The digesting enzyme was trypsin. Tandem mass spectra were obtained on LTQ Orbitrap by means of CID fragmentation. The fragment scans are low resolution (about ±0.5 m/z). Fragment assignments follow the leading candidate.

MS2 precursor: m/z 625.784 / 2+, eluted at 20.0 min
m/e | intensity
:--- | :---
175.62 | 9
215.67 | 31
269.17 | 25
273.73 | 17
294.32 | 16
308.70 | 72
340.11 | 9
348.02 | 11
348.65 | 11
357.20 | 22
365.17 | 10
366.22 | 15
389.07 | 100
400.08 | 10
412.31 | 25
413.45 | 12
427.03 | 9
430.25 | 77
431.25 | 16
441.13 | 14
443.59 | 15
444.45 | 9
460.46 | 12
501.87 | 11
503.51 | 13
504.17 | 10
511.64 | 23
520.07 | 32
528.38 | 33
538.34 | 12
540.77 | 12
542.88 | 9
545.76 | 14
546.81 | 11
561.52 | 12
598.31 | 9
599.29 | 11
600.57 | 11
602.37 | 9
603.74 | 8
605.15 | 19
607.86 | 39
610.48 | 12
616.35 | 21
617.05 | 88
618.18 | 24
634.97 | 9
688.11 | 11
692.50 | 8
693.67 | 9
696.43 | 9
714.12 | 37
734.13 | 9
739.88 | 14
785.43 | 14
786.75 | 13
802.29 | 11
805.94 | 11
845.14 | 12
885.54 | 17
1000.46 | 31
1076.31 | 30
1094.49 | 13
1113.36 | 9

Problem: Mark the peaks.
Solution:
mz,ion
430.25,y3
616.35,y5
308.70,y5^2
366.22,y6^2
389.07,b3
520.07,b4
634.97,b5
1076.31,b9
412.31,y3-H2O
598.31,y5-H2O
599.29,y5-NH3
688.11,b6-H2O
617.05,prec-H2O^2
431.25,y3 iso1

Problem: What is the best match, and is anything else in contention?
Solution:
- [-17.0265]-QYNMDADRVR - confident, 99%

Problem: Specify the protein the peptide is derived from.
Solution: Trigger factor (tig, A0A2T5ILQ5), residues 389 to 398.

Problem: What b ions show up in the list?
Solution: b3, b4, b5 and b9.

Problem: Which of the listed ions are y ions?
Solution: y3, y5 and y6.

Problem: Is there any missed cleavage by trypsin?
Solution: 1 missed: after R8.